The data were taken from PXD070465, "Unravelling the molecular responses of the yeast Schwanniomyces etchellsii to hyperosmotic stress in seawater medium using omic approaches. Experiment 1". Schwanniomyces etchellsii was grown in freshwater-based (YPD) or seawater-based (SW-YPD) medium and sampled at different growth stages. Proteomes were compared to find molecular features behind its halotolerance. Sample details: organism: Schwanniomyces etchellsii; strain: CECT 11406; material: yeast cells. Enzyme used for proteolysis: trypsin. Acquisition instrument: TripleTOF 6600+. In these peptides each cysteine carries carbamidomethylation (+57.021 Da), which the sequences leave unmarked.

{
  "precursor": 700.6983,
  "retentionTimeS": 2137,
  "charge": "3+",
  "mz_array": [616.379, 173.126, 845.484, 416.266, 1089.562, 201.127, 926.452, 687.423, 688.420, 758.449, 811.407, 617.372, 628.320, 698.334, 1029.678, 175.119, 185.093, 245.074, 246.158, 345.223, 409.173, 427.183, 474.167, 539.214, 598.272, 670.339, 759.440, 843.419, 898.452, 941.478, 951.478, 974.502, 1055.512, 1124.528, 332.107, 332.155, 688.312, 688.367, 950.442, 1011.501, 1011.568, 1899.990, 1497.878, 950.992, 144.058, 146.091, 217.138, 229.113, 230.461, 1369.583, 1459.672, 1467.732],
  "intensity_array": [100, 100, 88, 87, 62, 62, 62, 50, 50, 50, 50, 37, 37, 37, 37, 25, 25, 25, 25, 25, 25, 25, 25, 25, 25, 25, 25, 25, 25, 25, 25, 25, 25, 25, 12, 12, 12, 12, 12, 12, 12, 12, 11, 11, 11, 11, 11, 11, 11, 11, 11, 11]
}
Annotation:
* 175.119 = y1
* 246.158 = y2
* 345.223 = y3
* 416.266 = y4
* 616.379 = y6
* 687.423 = y7
* 758.449 = y8
* 845.484 = y9
* 1089.562 = y11
* 1899.990 = y19
* 201.127 = b2
* 670.339 = b7
* 898.452 = b9
* 941.478 = y19-H2O++
* 173.126 = a2
* 332.107 = internal DES
Peptide call: SLPDSAVDLIDESAATVAVAR, 0.99
Formula: C89H150N24O34
Explained intensity: 49%
Cleavages seen: 12 of 20
Measured neutral mass: 2099.073 Da
Order not fixed by the main ion series: S1-L2, P3-V7, D8-L9, D11-E12, T16-V17